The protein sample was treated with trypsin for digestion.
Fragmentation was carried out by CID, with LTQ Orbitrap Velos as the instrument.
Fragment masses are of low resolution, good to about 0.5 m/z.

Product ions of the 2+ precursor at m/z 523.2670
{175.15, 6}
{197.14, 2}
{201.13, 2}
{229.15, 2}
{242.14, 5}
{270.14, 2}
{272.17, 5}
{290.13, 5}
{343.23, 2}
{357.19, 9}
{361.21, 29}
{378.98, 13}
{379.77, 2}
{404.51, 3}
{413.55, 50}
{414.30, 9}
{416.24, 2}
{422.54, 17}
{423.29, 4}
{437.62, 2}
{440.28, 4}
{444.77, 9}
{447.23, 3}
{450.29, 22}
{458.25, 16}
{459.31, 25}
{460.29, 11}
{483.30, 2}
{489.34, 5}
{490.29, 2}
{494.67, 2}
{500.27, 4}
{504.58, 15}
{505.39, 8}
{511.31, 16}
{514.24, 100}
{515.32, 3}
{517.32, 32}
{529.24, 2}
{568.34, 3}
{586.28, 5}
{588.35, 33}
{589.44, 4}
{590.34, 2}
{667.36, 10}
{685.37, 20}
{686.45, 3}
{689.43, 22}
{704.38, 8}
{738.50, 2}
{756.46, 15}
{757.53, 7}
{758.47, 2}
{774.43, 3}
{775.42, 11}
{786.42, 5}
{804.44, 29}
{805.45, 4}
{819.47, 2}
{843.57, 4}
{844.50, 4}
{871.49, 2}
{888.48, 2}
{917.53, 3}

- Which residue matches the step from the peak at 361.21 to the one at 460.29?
  The step is 99.08; valine (V) has residue mass 99.07 and matches it.

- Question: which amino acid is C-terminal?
  R, that is, arginine.

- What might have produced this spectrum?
  GALDTAGVADR 99%

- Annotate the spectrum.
  y1	175.15
b3	242.14
y2-H2O	272.17
y2	290.13
y3-H2O	343.23
b4	357.19
y3	361.21
b5-H2O	440.28
y9-H2O++	450.29
b5	458.25
y9++	459.31
y4	460.29
y5-NH3	500.27
b6-H2O	511.31
p-H2O++	514.24
y5	517.32
b6	529.24
b7-H2O	568.34
b7	586.28
y6	588.35
y6 13C	589.44
b8-H2O	667.36
b8	685.37
b8 13C	686.45
y7	689.43
b9-H2O	738.50
b9	756.46
b9 13C	757.53
y8-H2O	786.42
y8	804.44
y8 13C	805.45
b10	871.49
y9	917.53

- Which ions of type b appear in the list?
  b3, b4, b5, b6, b7, b8, b9 and b10.

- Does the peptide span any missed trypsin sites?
  No.

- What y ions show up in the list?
  y1, y2, y3, y4, y5, y6, y7, y8 and y9.